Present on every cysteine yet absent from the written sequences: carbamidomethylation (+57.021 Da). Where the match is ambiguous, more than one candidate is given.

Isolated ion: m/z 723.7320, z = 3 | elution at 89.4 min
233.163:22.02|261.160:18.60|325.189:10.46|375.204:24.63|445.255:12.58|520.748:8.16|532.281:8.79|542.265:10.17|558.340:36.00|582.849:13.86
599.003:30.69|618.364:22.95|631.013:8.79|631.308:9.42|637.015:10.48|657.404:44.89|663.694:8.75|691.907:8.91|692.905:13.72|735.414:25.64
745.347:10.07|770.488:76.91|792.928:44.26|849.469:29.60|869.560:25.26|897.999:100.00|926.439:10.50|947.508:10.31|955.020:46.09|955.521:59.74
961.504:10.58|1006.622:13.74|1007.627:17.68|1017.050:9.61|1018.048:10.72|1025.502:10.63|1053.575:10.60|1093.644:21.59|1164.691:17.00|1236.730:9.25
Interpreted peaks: y4+ = 445.255 | y5+ +L = 558.340 | y6+ +V = 657.404 | y7+ +I = 770.488 | y8+ +V = 869.560 | y9+ +H = 1006.622 | y10+ +S = 1093.644 | y11+ +A = 1164.691 | y11++ = 582.849 | y12++ +A = 618.364 | y13++ +F = 691.907 | y14++ +S = 735.414 | y15++ +D = 792.928 | y16++ +L = 849.469 | y17++ +P = 897.999 | y17+++ = 599.003 | y18++ +N = 955.020 | y18+++ = 637.015 | b2+ +FL = 261.160 | b3+ +N = 375.204 | a2+ = 233.163 | internal LNP = 325.189 | internal PLDSFA = 631.308 | y18++ iso1 = 955.521
Assignment: FLNPLDSFAASHVIVLNVGR
Certainty: 0.99
Calculated monoisotopic mass: 2168.1742 Da; Error: -0.0 ppm; Share of listed intensity explained: 81%; Cleavages seen: 15 of 19; Stretches of unproven order: F1-L2, N17-R20

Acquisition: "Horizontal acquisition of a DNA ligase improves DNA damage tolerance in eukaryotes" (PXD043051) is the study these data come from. Source organism: Adineta vaga. Conditions of this sample: material: whole animal soluble protein extract. The protease here was trypsin. MS instrument: timsTOF Pro.